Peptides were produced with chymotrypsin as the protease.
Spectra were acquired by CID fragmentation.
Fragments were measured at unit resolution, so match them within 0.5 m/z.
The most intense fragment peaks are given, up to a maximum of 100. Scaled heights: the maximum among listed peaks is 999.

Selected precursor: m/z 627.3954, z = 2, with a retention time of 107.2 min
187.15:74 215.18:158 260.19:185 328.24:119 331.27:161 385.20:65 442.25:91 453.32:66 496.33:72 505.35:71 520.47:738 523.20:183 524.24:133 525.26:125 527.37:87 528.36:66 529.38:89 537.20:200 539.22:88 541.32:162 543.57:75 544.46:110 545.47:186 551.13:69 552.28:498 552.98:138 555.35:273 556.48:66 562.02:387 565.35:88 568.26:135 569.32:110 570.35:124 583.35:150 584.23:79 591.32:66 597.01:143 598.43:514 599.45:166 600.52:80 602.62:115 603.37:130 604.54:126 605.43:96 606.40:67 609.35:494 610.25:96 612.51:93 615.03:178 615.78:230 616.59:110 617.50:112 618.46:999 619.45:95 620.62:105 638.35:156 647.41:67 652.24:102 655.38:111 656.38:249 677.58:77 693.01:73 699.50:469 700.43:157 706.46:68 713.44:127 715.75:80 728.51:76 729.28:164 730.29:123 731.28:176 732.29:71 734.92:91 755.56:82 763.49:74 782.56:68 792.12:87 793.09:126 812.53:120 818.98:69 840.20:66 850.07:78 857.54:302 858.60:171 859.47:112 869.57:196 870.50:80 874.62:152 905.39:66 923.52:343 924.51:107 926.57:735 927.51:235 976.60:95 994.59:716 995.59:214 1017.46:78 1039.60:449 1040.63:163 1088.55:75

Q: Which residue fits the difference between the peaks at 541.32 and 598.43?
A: Spacing 57.11 -> glycine (G), residue mass 57.02.

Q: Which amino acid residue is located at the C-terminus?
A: Residue: leucine or isoleucine (L/I).

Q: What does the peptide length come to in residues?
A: Residue count: 13.

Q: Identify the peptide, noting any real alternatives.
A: TLIGGITGPIAKL
Confidence: 99%

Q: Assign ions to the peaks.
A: 618.46 [p-18^2+], 520.47 [y11^2+], 926.57 [y10], 994.59 [b11], 598.43 [y6], 699.50 [y7], 1039.60 [y11], 562.02 [b12^2+], 923.52 [b10], 555.35 [b6], 656.38 [b7], 927.51 [y10 iso1], 995.59 [b11 iso1], 869.57 [y9], 260.19 [y2], 599.45 [y6 iso1], 1040.63 [y11 iso1], 541.32 [y5], 331.27 [y3], 215.18 [b2], 700.43 [y7 iso1], 638.35 [b7-18], 713.44 [b8], 812.53 [y8], 328.24 [b3], 924.51 [b10 iso1], 976.60 [b11-18], 442.25 [b5], 870.50 [y9 iso1], 187.15 [a2], 782.56 [a9], 556.48 [b6 iso1], 385.20 [b4]

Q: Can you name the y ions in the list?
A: y2, y3, y5, y6, y7, y8, y9, y10 and y11.

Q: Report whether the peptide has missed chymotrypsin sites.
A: Yes, 1: after L2.